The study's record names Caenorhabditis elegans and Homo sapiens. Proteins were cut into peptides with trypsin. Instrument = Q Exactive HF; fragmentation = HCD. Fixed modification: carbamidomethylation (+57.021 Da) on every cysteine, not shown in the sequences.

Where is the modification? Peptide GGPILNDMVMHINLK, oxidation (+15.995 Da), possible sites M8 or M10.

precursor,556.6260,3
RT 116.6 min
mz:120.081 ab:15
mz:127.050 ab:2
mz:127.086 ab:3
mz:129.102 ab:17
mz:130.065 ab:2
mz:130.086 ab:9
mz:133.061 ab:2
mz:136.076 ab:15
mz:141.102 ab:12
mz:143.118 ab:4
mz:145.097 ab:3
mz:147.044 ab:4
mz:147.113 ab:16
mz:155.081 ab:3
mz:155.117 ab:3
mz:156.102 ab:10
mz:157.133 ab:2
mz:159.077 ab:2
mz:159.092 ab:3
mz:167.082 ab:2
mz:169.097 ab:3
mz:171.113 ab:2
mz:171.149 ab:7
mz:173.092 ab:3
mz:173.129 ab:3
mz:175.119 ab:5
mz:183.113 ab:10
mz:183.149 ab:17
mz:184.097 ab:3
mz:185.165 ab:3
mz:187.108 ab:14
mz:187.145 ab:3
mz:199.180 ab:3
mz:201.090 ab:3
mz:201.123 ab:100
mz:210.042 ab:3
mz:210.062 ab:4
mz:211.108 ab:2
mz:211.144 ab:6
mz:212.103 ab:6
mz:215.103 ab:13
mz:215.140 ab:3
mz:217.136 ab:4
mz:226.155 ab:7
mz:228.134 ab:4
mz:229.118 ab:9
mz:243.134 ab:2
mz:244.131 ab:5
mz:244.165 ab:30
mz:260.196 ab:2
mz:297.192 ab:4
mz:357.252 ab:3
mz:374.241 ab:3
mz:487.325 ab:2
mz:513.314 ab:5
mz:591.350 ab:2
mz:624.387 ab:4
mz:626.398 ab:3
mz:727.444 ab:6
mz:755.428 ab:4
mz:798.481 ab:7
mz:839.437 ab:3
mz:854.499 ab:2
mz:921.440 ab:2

Take y6 at 755.428 and y7 at 854.499: this evidence fits M8 and not M10. The site is M8, that is, GGPILNDM[Oxidation]VMHINLK.

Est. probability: 98%
Fragment matches: 129.102 (y1-H2O), 130.086 (y1-NH3), 147.113 (y1), 212.103 (b3), 244.165 (y4 2+), 260.196 (y2), 374.241 (y3), 487.325 (y4), 624.387 (y5), 755.428 (y6), 854.499 (y7)